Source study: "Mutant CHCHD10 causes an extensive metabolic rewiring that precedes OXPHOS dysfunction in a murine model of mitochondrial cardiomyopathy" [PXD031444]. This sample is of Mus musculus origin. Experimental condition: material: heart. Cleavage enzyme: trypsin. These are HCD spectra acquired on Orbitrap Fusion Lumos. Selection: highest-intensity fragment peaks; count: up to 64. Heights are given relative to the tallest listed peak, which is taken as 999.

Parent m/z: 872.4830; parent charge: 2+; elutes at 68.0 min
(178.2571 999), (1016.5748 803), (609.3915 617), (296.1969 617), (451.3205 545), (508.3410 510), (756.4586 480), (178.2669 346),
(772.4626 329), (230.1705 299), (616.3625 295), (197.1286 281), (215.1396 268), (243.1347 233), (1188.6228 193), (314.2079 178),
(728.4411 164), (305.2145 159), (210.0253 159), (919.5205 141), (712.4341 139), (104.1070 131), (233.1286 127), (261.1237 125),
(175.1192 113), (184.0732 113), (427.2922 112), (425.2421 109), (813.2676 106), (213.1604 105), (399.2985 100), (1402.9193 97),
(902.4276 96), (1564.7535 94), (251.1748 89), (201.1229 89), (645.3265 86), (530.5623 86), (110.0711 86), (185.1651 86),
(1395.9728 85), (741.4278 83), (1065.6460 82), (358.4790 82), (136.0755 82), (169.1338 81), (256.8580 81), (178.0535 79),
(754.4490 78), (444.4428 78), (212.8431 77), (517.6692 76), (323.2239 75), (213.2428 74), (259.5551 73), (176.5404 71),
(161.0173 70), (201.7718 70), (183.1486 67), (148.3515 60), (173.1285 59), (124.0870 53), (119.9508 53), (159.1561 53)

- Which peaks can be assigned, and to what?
  451.3205 -> y(1)+ +K(+304.21), 508.3410 -> y(2)+ +G, 609.3915 -> y(3)+ +T, 756.4586 -> y(4)+ +F, 919.5205 -> y(5)+ +Y, 1016.5748 -> y(6)+ +P, 1188.6228 -> y(8)+ +GD, 215.1396 -> b(2)+ +LT, 314.2079 -> b(3)+ +V, 427.2922 -> b(4)+ +L, 197.1286 -> b(2)-H2O+, 296.1969 -> b(3)-H2O+, 399.2985 -> a(4)+, 173.1285 -> internal TV-CO, 185.1651 -> internal VL-CO, 201.1229 -> internal TV, 213.1604 -> internal VL, 233.1286 -> internal PY-CO, 243.1347 -> internal LE, 261.1237 -> internal PY, 136.0755 -> Y immonium, 305.2145 -> intact tag

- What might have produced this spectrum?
  LTVLEGDPYFTGK(+304.21) [0.99]